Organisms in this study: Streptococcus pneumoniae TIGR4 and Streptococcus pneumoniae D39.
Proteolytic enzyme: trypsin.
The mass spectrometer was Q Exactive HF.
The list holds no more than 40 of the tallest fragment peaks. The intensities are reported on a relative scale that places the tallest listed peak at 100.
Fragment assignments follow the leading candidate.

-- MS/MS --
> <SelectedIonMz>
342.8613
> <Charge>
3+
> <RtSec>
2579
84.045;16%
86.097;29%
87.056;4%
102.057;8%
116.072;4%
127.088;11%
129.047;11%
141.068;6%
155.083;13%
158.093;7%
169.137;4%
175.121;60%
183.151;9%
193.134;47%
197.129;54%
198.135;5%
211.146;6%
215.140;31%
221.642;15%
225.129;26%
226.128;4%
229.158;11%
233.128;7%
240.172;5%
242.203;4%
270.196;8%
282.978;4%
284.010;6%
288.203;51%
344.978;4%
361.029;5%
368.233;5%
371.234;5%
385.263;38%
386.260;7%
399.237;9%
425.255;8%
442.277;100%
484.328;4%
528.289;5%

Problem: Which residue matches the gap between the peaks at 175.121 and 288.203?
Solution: The gap comes to 113.082. The residue that fits is leucine or isoleucine (L/I), residue mass 113.084.

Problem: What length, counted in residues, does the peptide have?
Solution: Residues: 8.

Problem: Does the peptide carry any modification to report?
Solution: Modifications to report: none.

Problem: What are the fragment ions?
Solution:
ion	m/z
y1+	175.12
y2+	288.20
y3+	385.26
y3++	193.13
b2+	270.20
b3+	399.24
b4+	528.29
y1-NH3+	158.09
y3-NH3+	368.23
b2-NH3++	127.09
a2+	242.20
a3+	371.23
int(PL-CO)	183.15
int(PL)	211.15
E-H2O immonium	84.05
L/I immonium	86.10
N immonium	87.06
E immonium	102.06

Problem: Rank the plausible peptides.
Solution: RLEENPLR
P(correct): 99%

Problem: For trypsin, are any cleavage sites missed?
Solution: missed=1; after R1.

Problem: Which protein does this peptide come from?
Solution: Histidine--tRNA ligase (hisS, Q04I50, Streptococcus pneumoniae), residues 199 to 206.

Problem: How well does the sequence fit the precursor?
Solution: Error in ppm: +0.3 (calculated m/z 342.8612).

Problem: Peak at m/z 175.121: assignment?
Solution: m/z 175.121 corresponds to y1+, i.e. the last residue (R), charge 1+.